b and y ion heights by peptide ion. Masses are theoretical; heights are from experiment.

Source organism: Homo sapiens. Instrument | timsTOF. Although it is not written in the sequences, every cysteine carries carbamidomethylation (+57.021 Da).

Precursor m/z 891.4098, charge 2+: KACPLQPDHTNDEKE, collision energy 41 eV
* 360.170	999 b3
* 520.225	560 y4
* 698.365	327 b6
* 735.316	594 y6
* 1084.454	181 y9
* 1422.650	465 y12

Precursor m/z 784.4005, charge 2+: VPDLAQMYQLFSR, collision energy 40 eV
* 262.151	546 y2
* 312.155	320 b3
* 409.219	260 y3
* 425.239	539 b4
* 496.277	699 b5
* 522.303	599 y4
* 624.335	286 b6
* 650.362	626 y5
* 755.376	180 b7
* 813.425	999 y6
* 918.439	420 b8
* 944.466	506 y7
* 1072.524	373 y8
* 1143.562	293 y9

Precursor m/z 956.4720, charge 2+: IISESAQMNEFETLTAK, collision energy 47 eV
* 218.150	556 y2
* 314.207	726 b3
* 443.250	363 b4
* 662.372	284 y6
* 729.378	704 b7
* 809.440	999 y7
* 860.418	409 b8
* 938.483	806 y8
* 1052.526	216 y9
* 1183.566	738 y10
* 1311.625	522 y11
* 1469.694	659 y13

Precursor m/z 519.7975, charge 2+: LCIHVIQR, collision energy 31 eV
* 274.122	938 b2
* 387.206	938 b3
* 416.262	658 y3
* 515.330	999 y4
* 524.265	463 b4
* 623.333	500 b5
* 652.389	524 y5
* 765.473	828 y6
* 925.504	816 y7

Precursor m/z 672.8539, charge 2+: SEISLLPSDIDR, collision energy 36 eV
* 217.082	317 b2
* 403.230	661 y3
* 417.198	317 b4
* 530.282	250 b5
* 605.289	186 y5
* 643.366	169 b6
* 702.342	999 y6
* 815.426	638 y7
* 928.510	236 y8
* 1015.542	192 y9
* 1128.626	179 y10

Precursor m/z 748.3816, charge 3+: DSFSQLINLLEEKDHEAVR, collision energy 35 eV
* 350.135	340 b3
* 474.267	594 y4
* 565.225	470 b5
* 611.326	151 y5
* 613.312	346 y10^2
* 669.854	389 y11^2
* 678.309	999 b6
* 726.876	432 y12^2
* 783.418	464 y13^2
* 791.393	346 b7
* 839.960	859 y14^2
* 854.448	232 y7
* 903.989	626 y15^2
* 947.505	778 y16^2
* 1021.039	378 y17^2

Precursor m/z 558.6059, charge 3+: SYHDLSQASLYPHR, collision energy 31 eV
* 312.178	668 y2
* 388.162	343 b3
* 409.231	999 y3
* 451.704	779 b8^2
* 503.188	779 b4
* 572.294	251 y4
* 616.273	337 b5
* 685.378	343 y5
* 703.305	643 b6
* 772.410	331 y6
* 831.363	270 b7
* 843.447	276 y7
* 902.400	380 b8
* 989.432	319 b9

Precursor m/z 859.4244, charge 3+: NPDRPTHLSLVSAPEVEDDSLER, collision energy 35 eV
* 409.699	69 b7^2
* 466.241	234 b8^2
* 483.231	342 b4
* 504.278	488 y4
* 509.757	999 b9^2
* 546.246	250 y9^2
* 566.299	292 b10^2
* 594.773	511 y10^2
* 615.833	515 b11^2
* 630.291	373 y11^2
* 659.349	446 b12^2
* 673.807	577 y12^2
* 694.868	242 b13^2
* 734.332	192 y6
* 743.394	273 b14^2
* 807.915	503 b15^2
* 818.390	104 b7
* 823.399	511 y15^2
* 857.450	319 b16^2
* 863.374	177 y7
* 879.941	223 y16^2
* 921.971	177 b17^2
* 962.443	161 y8
* 1188.538	227 y10
* 1230.659	173 b11
* 1259.575	188 y11
* 1346.607	85 y12
* 1388.728	119 b13

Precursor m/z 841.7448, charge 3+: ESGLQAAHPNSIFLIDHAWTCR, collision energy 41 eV
* 274.103	215 b3
* 335.150	151 y2
* 387.187	360 b4
* 415.690	999 y6^2
* 436.197	215 y3
* 473.203	341 y7^2
* 515.246	138 b5
* 529.745	264 y8^2
* 546.757	323 b11^2
* 586.283	209 b6
* 586.287	406 y9^2
* 622.277	375 y4
* 657.320	163 b7
* 659.822	353 y10^2
* 693.314	400 y5
* 759.880	286 y12^2
* 789.917	209 b15^2
* 794.379	323 b8
* 816.901	492 y13^2
* 830.373	569 y6
* 847.431	123 b16^2
* 865.428	670 y14^2
* 915.960	227 b17^2
* 933.957	169 y15^2
* 945.400	258 y7
* 951.479	206 b18^2
* 969.476	317 y16^2
* 1004.994	307 y17^2
* 1005.475	387 b10
* 1044.519	194 b19^2
* 1058.484	249 y8
* 1069.023	166 y18^2
* 1092.507	191 b11
* 1095.042	227 b20^2
* 1154.076	145 y20^2
* 1171.568	261 y9
* 1205.591	240 b12
* 1318.636	292 y10
* 1352.659	74 b13
* 1465.743	246 b14
* 1578.828	71 b15
* 1693.854	141 b16

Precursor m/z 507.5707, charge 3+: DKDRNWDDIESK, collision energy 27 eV
* 465.707	491 b7^2
* 523.220	549 b8^2
* 591.298	631 y5
* 629.300	180 b5
* 639.291	999 y10^2
* 644.284	729 b10^2
* 687.800	819 b11^2
* 703.339	475 y11^2
* 706.325	950 y6
* 1045.433	82 b8